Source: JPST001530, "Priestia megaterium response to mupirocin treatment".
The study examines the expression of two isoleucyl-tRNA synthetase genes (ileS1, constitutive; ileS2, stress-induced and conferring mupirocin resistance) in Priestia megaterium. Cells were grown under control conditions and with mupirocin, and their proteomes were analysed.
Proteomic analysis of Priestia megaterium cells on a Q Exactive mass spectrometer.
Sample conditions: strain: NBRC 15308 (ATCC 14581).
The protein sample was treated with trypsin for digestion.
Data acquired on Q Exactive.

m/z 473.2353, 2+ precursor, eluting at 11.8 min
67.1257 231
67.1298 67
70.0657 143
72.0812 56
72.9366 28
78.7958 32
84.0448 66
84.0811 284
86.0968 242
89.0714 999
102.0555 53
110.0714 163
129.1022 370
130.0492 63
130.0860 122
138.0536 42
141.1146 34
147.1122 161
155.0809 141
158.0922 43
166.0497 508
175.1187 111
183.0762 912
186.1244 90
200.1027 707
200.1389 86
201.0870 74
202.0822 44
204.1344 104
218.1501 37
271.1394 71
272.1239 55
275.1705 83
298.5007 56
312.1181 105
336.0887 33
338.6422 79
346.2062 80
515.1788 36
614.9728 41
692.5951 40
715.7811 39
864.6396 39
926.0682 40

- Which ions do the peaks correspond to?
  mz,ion
84.0448,imm E-H2O
84.0811,imm K-NH3
102.0555,imm E
129.1022,y1-H2O
130.0860,y1-NH3
147.1122,y1
183.0762,b2-NH3
186.1244,y2-H2O
200.1027,b2
204.1344,y2
271.1394,b3
272.1239,int(AEA)
275.1705,y3
346.2062,y4

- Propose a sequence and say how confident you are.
  AQAEAEAAGK (0.99)

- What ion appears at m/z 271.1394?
  The signal at m/z 271.1394 corresponds to b3, namely the first 3 residues (AQA), charge 1+.

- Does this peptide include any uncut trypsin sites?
  Missed sites: 0.